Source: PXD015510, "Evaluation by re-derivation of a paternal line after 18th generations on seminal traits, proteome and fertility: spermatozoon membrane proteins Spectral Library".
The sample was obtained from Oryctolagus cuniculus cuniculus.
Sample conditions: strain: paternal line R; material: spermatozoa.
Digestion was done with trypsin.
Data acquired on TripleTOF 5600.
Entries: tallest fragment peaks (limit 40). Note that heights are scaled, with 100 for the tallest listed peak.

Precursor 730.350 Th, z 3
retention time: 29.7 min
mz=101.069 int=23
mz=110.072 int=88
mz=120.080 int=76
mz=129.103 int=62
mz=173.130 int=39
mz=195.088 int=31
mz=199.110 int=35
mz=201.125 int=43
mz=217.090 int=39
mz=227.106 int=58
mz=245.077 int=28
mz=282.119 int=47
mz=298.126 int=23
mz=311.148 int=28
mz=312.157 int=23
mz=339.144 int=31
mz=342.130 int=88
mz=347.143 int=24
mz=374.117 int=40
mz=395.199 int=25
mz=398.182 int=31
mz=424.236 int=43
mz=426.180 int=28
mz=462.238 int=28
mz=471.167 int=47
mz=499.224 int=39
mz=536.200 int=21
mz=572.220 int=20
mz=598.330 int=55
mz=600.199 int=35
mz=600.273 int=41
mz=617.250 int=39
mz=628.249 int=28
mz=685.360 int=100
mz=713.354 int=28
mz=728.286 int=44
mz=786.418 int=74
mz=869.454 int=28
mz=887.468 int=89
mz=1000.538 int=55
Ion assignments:
598.33  y6
685.36  y7
786.42  y8
887.47  y9
1000.54  y10
201.13  b2
462.24  b4
129.10  y1-H2O
869.45  y9-H2O
173.13  a2
282.12  int SGH
339.14  int GSGH
342.13  int PED
110.07  Imm-H
120.08  Imm-F
Match: VTFNPEDEEQLTTSGSGHIK - good, 90%
PTMs: none | Formula: C93H145N25O36 | Intensity explained: 52% | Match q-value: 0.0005 | Source protein: Cilia- and flagella-associated protein 44 (CFAP44, G1T030) | Protein positions: 210-229 | Taxon: Oryctolagus cuniculus | Order taken from the database: V1-T2, F3-N4, P5-Q10, G15-K20